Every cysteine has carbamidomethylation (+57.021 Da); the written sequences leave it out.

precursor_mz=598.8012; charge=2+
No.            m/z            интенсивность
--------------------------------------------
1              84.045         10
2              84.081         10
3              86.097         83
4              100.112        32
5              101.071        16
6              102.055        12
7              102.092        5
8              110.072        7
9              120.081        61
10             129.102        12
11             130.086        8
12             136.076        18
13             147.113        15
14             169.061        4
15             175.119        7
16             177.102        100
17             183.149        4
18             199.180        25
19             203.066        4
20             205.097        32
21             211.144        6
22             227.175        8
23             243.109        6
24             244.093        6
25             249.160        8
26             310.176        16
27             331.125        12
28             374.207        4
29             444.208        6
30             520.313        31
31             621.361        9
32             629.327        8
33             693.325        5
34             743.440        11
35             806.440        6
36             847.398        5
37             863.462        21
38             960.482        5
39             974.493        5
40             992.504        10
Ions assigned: {"84.05": "immonium E-H2O", "84.08": "immonium K-NH3", "86.10": "immonium L/I", "101.07": "immonium Q", "102.06": "immonium E", "120.08": "immonium F", "129.10": "y(1)-H2O", "130.09": "y(1)-NH3", "136.08": "immonium Y", "147.11": "y(1)", "177.10": "a(2)", "183.15": "int PL-CO", "205.10": "b(2)", "211.14": "int PL", "243.11": "int GGQ", "244.09": "int EGG", "310.18": "y(2)", "374.21": "int PLY", "520.31": "y(4)", "621.36": "y(5)", "806.44": "y(7)", "863.46": "y(8)", "974.49": "y(9)-H2O", "992.50": "y(9)"}
Best match: GFEGGQTPLYK 99%
Theoretical neutral mass: 1195.5873 Da | Mass error: +0.4 ppm | Cleavages seen: 7 of 10 | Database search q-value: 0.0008 | Protein: Large ribosomal subunit protein uL15 (rplO, B5Y969) | Species: Coprothermobacter proteolyticus | Measured neutral mass: 1195.588 Da | Residues whose order the peaks leave open: G1-F2, G5-Q6, P8-L9

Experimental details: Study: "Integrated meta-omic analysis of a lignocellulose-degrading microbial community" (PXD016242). Conditions of this sample: organism: SEM1b microbial consortium (Ruminiclostridium thermocellum, Coprothermobacter proteolyticus, Methanothermobacter thermautotrophicus and others); material: cells from culture; medium: spruce cellulose medium; time: 13 h. The proteins had been digested by trypsin. Tandem mass spectra were obtained on Q Exactive by means of HCD fragmentation.